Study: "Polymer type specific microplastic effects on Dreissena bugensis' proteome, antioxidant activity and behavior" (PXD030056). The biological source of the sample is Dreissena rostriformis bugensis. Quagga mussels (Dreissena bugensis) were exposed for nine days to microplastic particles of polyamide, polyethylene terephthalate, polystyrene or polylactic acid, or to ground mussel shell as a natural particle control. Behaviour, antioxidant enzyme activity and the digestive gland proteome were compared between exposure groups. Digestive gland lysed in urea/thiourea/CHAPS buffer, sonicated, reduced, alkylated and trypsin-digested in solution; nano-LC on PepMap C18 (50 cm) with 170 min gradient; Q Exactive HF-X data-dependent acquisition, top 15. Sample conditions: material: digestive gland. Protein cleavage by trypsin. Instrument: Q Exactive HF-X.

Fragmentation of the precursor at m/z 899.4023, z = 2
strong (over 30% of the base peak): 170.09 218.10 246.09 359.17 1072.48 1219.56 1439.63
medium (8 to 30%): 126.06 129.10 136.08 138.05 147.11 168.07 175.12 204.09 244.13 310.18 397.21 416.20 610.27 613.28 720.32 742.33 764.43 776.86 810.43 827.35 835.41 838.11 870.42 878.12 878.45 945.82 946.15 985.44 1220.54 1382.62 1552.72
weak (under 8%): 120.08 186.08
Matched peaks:
y1	147.11
y2	310.18
y3	397.21
y5	613.28
y6	742.33
y7	870.42
y8	985.44
y9	1072.48
y10	1219.56
y10++	610.27
y11	1382.62
y12	1439.63
y12++	720.32
y13	1552.72
y13++	776.86
b2	246.09
b3	359.17
b4	416.20
y1-H2O	129.10
a2	218.10
int DK	244.13
Imm-F	120.08
Imm-Y	136.08
Shortlist:
#1 NMIGYFSDKETDSYK [secure]
Formula: C79H116N18O28S; Intensity explained: 70%; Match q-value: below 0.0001; Observed mass: 1796.790 Da; Order not shown by the fragments: N1-M2, T11-D12